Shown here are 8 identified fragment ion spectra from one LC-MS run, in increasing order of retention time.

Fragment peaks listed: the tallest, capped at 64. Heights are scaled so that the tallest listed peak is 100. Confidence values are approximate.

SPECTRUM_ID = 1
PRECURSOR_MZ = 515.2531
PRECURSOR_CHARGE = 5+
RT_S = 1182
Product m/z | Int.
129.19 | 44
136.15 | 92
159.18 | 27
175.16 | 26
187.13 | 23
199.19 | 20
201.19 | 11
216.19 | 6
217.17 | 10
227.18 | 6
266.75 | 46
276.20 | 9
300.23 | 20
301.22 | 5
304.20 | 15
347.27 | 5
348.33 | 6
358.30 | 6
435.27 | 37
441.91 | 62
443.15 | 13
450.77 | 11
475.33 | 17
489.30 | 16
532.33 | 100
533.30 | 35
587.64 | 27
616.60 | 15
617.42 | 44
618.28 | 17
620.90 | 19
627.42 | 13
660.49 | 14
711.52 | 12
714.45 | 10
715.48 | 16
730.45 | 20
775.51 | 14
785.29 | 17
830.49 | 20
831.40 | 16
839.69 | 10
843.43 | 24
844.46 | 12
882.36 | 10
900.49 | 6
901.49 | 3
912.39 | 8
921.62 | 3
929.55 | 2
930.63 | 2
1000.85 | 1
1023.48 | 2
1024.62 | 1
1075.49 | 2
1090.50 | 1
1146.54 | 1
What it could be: {"KFQAPAKESCVECQKTVYPMER": "near certain"}
Explained intensity: 45%
Ions assigned: y4 (532.33) | immonium Y (136.15) | y4^2 (266.75) | y3 (435.27) | y4 M+1 (533.30) | y1 (175.16) | b15-H2O^2 (830.49) | b4 (475.33) | y2 (304.20) | b14^2 (775.51) | b13^2 (711.52) | b8^2 (450.77) | b15^2 (839.69) | b2 (276.20) | y5^2 (348.33) | b8 (900.49) | y8 (1023.48) | b10 (1090.50) | y8 M+1 (1024.62)

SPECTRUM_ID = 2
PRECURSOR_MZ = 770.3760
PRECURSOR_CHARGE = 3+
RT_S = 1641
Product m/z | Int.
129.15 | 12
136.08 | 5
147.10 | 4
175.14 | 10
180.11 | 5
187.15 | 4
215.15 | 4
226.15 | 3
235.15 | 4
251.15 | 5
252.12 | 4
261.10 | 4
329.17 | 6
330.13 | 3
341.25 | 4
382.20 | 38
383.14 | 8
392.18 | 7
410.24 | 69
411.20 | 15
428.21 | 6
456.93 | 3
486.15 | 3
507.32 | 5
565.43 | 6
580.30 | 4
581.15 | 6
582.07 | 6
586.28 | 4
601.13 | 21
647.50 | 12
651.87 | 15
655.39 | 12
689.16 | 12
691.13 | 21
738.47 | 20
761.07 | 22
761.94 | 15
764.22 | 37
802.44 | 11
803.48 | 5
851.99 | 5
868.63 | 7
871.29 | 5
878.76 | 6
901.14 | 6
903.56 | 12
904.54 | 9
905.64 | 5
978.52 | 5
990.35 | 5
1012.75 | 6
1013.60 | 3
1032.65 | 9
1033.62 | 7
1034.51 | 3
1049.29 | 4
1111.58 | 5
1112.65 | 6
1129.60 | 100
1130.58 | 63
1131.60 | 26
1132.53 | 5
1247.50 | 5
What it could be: {"DSQASPAYSAMAEEVRITASPK": "very likely"}
Explained intensity: 40%
Ions assigned: y10 (1129.60) | y10 M+1 (1130.58) | precursor-H2O^3 (764.22) | y11^2 (601.13) | y1-H2O (129.15) | b13^2 (655.39) | b8-H2O (802.44) | a2 (175.14) | y10-NH3 (1112.65) | y10^2 (565.43) | b8-H2O M+1 (803.48) | immonium Y (136.08) | b10 (978.52) | y10-H2O (1111.58) | y1 (147.10) | b6 (586.28) | y2-H2O (226.15)

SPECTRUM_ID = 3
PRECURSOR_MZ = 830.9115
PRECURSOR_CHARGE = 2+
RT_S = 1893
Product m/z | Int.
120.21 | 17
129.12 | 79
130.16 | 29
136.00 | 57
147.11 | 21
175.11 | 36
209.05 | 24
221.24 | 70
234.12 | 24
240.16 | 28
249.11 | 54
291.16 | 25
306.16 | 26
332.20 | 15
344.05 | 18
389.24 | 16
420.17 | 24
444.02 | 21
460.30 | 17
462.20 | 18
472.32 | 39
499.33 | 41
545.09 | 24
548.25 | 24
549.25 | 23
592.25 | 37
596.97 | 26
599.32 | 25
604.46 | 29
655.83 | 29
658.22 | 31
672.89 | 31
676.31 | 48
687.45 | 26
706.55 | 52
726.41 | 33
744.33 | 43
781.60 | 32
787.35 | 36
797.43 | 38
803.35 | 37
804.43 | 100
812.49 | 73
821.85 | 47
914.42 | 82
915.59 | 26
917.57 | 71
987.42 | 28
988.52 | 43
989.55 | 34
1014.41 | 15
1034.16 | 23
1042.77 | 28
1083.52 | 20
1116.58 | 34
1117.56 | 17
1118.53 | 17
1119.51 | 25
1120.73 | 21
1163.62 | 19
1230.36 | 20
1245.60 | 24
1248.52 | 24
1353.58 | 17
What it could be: {"AGASEEQALGSSTPSLR": "near certain"}
Explained intensity: 33%
Ions assigned: y8 (804.43) | b10 (914.42) | b2 (129.12) | y9 (917.57) | precursor-H2O^2 (821.85) | y10 (988.52) | b8 (744.33) | y4 (472.32) | y1 (175.11) | y11 (1116.58) | y10 M+1 (989.55) | b10 M+1 (915.59) | b6 (545.09) | y12 (1245.60) | y11 M+1 (1117.56)

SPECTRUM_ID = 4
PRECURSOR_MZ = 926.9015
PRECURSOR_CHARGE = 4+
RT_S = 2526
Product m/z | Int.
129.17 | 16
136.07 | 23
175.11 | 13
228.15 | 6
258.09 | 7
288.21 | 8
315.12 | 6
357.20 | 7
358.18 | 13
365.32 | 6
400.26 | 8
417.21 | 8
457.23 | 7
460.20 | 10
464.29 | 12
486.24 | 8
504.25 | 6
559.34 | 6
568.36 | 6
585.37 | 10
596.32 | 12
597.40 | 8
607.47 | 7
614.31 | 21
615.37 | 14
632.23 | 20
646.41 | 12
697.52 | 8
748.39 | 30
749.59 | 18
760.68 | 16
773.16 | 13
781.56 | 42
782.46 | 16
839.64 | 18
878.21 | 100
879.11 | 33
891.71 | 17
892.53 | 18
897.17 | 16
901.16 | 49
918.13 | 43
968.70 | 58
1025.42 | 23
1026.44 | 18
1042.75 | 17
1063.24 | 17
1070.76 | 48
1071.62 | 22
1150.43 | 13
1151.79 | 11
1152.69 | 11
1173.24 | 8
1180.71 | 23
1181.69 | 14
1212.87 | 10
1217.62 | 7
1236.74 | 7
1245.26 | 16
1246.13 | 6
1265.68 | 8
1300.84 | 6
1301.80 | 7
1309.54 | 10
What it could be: {"QGSGSSQPMEVQEGYGFGSDDPYSSAEPHVSGM(+15.99)KR": "very likely"}
Explained intensity: 33%
Ions assigned: y18^2 (968.70) | y20^2 (1070.76) | y14^2 (781.56) | y22^2 (1180.71) | immonium Y (136.07) | y28^3 (1025.42) | b7-H2O (614.31) | b7 (632.23) | y23^2 (1245.26) | y1 (175.11) | y8^2 (464.29) | y24^2 (1309.54) | b5 (417.21) | b5-NH3 (400.26) | b6-H2O (486.24) | y12 (1301.80) | b6 (504.25) | b8^2 (365.32)

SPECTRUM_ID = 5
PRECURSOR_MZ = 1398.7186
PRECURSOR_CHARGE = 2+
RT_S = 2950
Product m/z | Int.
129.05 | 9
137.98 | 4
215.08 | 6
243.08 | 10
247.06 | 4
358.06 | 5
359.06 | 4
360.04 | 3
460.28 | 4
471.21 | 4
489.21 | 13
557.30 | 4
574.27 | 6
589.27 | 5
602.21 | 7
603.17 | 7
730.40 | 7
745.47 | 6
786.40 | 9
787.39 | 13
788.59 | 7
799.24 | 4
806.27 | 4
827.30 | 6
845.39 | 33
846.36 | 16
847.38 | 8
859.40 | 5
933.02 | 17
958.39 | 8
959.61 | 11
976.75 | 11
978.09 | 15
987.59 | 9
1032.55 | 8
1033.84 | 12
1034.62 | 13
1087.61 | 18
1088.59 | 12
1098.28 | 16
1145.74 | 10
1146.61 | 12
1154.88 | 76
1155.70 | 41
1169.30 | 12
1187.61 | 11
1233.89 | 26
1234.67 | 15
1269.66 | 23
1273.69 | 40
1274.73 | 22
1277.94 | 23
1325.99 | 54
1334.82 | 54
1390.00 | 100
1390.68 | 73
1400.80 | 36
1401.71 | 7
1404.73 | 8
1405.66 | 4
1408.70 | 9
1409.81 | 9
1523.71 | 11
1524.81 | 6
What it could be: {"LEMDLKDLEAHIDTANKNREEAIK": "near certain"}
Explained intensity: 58%
Ions assigned: precursor-H2O^2 (1390.00) | y20^2 (1154.88) | b23^2 (1325.99) | y11 (1273.69) | b7 (845.39) | b21^2 (1233.89) | y22^2 (1277.94) | y11 M+1 (1274.73) | b9 (1087.61) | b7 M+1 (846.36) | y19^2 (1098.28) | b4 (489.21) | b20^2 (1169.30) | b9 M+1 (1088.59) | y17^2 (976.75) | b13 (1523.71) | b2 (243.08) | y20-H2O^2 (1145.74) | y8 (987.59) | b12 (1408.70) | y1-H2O (129.05) | b12 M+1 (1409.81) | b8 (958.39) | b5 (602.21) | b6 (730.40) | b7-H2O (827.30) | b13 M+1 (1524.81) | a5 (574.27) | a2 (215.08) | y6 (745.47) | y7 (859.40) | y5 (589.27) | y4 (460.28) | b4-H2O (471.21)

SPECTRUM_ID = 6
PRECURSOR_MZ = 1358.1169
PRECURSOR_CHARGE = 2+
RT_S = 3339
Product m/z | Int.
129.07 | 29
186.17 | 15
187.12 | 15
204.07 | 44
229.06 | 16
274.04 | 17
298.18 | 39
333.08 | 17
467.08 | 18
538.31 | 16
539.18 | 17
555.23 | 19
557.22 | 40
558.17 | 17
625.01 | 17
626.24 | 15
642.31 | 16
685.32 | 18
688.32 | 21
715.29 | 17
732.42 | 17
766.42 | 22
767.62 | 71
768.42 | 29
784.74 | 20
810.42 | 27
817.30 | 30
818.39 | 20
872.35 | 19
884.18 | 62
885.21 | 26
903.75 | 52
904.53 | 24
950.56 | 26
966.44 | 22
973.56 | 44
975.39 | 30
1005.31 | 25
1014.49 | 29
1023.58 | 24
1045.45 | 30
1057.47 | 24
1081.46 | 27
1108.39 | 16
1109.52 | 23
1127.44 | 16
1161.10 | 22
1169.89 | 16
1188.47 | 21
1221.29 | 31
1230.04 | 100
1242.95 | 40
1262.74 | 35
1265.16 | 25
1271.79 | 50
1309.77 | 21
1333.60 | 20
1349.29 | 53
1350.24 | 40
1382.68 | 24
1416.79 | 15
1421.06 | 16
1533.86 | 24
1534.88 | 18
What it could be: {"QEPEASQGPVSQSETDDIENQLEGK": "very likely"}
Explained intensity: 36%
Ions assigned: y23^2 (1230.04) | precursor-H2O^2 (1349.29) | y2 (204.07) | y18^2 (973.56) | y5-NH3 (557.22) | y7 (817.30) | y9 (1045.45) | y1-H2O (129.07) | b8-NH3 (810.42) | b10-H2O (1005.31) | b10 (1023.58) | y6 (688.32) | y7 M+1 (818.39) | b5 (555.23) | b4-NH3 (467.08) | y3 (333.08) | y5-NH3 M+1 (558.17) | b6-NH3 (625.01) | b5-NH3 (538.31) | b6 (642.31) | y2-NH3 (187.12) | y2-H2O (186.17)

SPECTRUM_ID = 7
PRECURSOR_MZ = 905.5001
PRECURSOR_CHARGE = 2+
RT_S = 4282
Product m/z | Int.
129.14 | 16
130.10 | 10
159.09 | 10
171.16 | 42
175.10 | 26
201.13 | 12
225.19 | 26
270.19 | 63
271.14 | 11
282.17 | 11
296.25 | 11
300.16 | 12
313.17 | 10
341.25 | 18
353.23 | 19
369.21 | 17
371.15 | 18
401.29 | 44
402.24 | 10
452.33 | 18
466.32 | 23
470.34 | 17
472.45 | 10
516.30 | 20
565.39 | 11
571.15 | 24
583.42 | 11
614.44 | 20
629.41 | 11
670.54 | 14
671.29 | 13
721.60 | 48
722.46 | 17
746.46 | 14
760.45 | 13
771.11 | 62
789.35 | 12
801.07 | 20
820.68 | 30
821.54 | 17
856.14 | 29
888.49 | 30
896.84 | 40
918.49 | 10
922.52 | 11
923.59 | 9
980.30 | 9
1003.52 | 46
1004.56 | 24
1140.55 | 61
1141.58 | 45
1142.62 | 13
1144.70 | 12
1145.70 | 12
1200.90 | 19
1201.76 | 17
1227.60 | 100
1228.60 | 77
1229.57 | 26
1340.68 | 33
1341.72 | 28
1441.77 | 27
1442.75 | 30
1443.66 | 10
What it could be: {"VAVVTLSHDQMIDLLR": "near certain"}
Explained intensity: 71%
Ions assigned: y10 (1227.60) | y10 M+1 (1228.60) | b3 (270.19) | y13^2 (771.11) | y9 (1140.55) | y12^2 (721.60) | y8 (1003.52) | y9 M+1 (1141.58) | y3 (401.29) | b2 (171.16) | precursor-H2O^2 (896.84) | y11 (1340.68) | y14^2 (820.68) | y12 M+1 (1442.75) | y7 (888.49) | y15^2 (856.14) | y11 M+1 (1341.72) | y12 (1441.77) | y1 (175.10) | y8 M+1 (1004.56) | y10^2 (614.44) | y4 (516.30) | a4 (341.25) | b5-H2O (452.33) | b4 (369.21) | b5 (470.34) | b7 (670.54) | y6 (760.45) | b6 (583.42) | y5 (629.41) | b9 (922.52) | b6-H2O (565.39) | y3 M+1 (402.24)

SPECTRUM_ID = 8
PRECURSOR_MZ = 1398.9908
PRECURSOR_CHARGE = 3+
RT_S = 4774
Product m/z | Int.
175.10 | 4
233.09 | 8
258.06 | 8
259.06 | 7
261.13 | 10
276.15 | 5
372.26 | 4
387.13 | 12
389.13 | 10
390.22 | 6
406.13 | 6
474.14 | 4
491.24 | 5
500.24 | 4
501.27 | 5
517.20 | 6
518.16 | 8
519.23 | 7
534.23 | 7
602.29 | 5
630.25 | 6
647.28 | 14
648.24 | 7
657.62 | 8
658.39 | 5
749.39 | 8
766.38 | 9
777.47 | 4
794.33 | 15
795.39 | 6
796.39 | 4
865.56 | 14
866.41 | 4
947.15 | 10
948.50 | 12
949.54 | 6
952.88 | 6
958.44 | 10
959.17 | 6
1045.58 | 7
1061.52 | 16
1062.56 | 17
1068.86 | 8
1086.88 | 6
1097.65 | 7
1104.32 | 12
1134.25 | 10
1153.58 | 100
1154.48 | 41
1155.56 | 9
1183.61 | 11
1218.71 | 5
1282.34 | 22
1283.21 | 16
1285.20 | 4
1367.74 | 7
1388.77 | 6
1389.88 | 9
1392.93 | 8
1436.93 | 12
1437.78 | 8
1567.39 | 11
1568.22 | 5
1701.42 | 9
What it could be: {"LFQEEFPGIPYPPDAAVECHRGECQSEGVLFFQGNRK": "very likely"}
Explained intensity: 45%
Ions assigned: y20-H2O^2 (1153.58) | b9 (1061.52) | b6 (794.33) | b5 (647.28) | b8 (948.50) | y32^3 (1183.61) | b3 (389.13) | b2 (261.13) | a6 (766.38) | y31^2 (1701.42) | b4 (518.16) | a2 (233.09) | y6 (749.39) | precursor-H2O^3 (1392.93) | b5 M+1 (648.24) | b8 M+1 (949.54) | b5-NH3 (630.25) | b6 M+1 (795.39) | y5 (602.29) | b22-H2O^2 (1218.71) | b4-NH3 (501.27) | y4 (474.14) | b3-NH3 (372.26) | b4-H2O (500.24)

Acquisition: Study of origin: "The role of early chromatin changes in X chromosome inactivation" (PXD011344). Species: Mus musculus. The study examines the order of chromatin and transcription changes during X chromosome loss of activity, induced by doxycycline-driven Xist expression in female mouse embryonic stem cells. To find HDAC3 interaction partners, anti-FLAG immunoprecipitations from endogenously 3xFLAG-tagged HDAC3 cells were compared with untagged parental cells by label-free mass spectrometry, in five replicates each. Digested with trypsin. Note that the data were acquired on Orbitrap Fusion with HCD fragmentation. Fragment tolerance: 0.5 m/z.